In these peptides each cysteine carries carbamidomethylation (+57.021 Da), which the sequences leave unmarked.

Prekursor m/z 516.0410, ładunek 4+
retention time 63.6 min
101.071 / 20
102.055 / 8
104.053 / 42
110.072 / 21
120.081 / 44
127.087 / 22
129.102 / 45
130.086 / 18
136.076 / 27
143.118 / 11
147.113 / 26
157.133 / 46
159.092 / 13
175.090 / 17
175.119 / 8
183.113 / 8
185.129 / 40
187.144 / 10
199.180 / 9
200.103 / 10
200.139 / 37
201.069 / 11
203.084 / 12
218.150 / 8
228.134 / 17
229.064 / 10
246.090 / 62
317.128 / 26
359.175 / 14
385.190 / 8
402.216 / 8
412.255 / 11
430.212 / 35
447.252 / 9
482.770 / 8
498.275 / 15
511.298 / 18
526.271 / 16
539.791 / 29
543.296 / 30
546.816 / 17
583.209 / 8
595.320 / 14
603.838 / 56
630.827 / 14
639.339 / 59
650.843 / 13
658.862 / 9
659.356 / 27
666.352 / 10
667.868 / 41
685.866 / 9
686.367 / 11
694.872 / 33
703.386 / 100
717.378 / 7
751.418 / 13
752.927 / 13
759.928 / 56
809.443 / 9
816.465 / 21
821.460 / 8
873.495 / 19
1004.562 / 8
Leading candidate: LAMNILAQNASRNTFLRK [99%]
Theoretical neutral mass: 2060.1313 Da
Precursor error: +1.7 ppm
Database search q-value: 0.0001
Source protein: 1-phosphatidylinositol 4,5-bisphosphate phosphodiesterase beta-3 (Plcb3, P51432)
Peak assignments:
- 101.071: imm. Q
- 104.053: imm. M
- 120.081: imm. F
- 129.102: y1-H2O
- 130.086: y1-NH3
- 147.113: y1
- 157.133: a2
- 175.090: internal AM-CO
- 185.129: b2
- 200.103: internal AQ
- 200.139: y3-NH3 2+
- 203.084: internal AM
- 228.134: internal NI
- 246.090: internal MN
- 317.128: internal AMN
- 359.175: internal MNI
- 402.216: a4
- 412.255: internal NILA
- 430.212: b4
- 511.298: y8 2+
- 526.271: b5-NH3
- 543.296: b5
- 546.816: y9 2+
- 595.320: y10-NH3 2+
- 603.838: y10 2+
- 658.862: y11-H2O 2+
- 659.356: y11-NH3 2+
- 667.868: y11 2+
- 694.872: y12-NH3 2+
- 703.386: y12 2+
- 751.418: y13-NH3 2+
- 759.928: y13 2+
- 816.465: y14 2+
- 873.495: y15 2+
- 1004.562: y8-NH3

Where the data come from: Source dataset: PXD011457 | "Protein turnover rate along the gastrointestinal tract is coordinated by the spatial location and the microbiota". The sample was prepared from Mus musculus. Conditions of this sample: fraction: SAX fraction pH 3. The enzyme used for digestion was trypsin. The spectra were recorded with HCD fragmentation.